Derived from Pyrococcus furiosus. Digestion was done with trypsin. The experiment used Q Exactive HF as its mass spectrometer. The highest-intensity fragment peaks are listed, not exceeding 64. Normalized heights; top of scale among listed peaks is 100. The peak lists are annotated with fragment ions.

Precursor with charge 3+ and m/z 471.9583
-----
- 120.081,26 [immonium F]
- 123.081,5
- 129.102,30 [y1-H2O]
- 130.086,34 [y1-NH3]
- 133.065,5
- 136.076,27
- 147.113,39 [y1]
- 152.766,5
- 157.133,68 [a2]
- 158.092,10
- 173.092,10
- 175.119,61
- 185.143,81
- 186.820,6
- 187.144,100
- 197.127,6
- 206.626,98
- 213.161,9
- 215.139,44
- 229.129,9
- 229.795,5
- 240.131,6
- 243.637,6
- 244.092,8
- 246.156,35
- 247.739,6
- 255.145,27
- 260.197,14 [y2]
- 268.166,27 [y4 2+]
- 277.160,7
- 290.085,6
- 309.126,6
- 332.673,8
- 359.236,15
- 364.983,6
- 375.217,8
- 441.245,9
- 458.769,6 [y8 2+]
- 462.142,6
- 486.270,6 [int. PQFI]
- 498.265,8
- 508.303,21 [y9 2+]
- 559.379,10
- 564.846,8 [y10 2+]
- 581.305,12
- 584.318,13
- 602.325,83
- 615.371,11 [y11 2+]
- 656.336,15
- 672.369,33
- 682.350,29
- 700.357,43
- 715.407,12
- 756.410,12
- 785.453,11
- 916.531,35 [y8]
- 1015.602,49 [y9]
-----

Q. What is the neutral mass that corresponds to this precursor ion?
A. (m/z − 1.00728) × 3 = 1412.853 Da.

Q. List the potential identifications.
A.
  IATIVGARPQFIK (confidence 99%)

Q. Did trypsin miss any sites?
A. None.